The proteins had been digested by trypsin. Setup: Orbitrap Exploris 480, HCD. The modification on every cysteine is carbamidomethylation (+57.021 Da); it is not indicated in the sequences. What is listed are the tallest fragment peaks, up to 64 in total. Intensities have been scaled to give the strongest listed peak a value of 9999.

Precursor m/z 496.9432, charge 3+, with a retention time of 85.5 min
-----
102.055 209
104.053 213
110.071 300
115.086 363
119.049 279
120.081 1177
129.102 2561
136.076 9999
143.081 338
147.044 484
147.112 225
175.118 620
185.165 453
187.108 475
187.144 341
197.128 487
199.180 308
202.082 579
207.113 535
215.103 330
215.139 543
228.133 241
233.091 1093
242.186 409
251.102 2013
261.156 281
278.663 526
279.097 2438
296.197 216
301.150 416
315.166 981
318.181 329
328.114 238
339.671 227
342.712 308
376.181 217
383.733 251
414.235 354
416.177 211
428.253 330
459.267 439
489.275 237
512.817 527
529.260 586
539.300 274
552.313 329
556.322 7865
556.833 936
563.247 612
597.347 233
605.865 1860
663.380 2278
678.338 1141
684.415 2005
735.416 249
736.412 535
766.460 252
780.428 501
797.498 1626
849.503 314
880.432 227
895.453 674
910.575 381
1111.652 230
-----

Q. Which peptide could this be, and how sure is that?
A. YDVSNLLKPGLNR
How sure: high, 99%

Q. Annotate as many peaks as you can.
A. [(136.076, "Imm-Y"), (175.118, "y1"), (187.108, "int VS"), (202.082, "int SN"), (215.103, "int DV"), (228.133, "int NL"), (242.186, "int LK"), (251.102, "a2"), (278.663, "y5 2+"), (279.097, "b2"), (301.150, "int VSN"), (315.166, "int SNL"), (342.712, "y6 2+"), (414.235, "int VSNL"), (416.177, "int DVSN"), (428.253, "int SNLL"), (459.267, "y4"), (512.817, "y9 2+"), (539.300, "y5-NH3"), (556.322, "y5"), (597.347, "y11-NH3 2+"), (605.865, "y11 2+"), (663.380, "y12 2+"), (684.415, "y6"), (797.498, "y7"), (910.575, "y8"), (1111.652, "y10")]